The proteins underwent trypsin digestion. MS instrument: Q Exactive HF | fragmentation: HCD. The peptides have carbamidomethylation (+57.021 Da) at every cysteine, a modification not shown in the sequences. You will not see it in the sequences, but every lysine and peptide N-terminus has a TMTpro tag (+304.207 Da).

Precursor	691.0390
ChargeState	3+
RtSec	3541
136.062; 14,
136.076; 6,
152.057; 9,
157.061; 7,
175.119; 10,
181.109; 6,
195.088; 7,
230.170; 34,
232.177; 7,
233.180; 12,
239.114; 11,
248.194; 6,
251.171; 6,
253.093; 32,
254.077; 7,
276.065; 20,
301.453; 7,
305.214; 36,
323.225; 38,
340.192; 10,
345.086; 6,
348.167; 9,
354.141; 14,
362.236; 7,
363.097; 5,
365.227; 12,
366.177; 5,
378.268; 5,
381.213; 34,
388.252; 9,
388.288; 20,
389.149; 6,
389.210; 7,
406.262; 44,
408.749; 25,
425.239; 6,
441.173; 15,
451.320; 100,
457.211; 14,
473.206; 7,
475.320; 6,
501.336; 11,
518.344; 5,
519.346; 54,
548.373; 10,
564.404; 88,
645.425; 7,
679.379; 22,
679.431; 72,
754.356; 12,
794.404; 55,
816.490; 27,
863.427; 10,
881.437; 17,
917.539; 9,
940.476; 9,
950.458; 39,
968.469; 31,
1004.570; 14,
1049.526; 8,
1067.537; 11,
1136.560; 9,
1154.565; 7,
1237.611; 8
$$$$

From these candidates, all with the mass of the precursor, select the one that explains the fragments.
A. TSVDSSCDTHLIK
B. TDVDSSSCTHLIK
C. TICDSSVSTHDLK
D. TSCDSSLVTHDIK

TICDSSVSTHDLK (C).

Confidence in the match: secure, 99%
Peaks accounted for: 451.32 [y1], 564.40 [y2], 679.43 [y3], 816.49 [y4], 408.75 [y4²⁺], 917.54 [y5], 1004.57 [y6], 406.26 [b1], 519.35 [b2], 679.38 [b3], 794.40 [b4], 881.44 [b5], 968.47 [b6], 1067.54 [b7], 1154.57 [b8], 754.36 [b11²⁺], 501.34 [b2-H2O], 863.43 [b5-H2O], 950.46 [b6-H2O], 1049.53 [b7-H2O], 1136.56 [b8-H2O], 1237.61 [b9-H2O], 378.27 [a1], 940.48 [a6], 239.11 [int TH], 253.09 [int HD], 276.07 [int CD], 345.09 [int CDS-H2O], 354.14 [int THD], 363.10 [int CDS], 366.18 [int HDL], 389.15 [int ICD], 441.17 [int STHD], 305.21 [whole tag]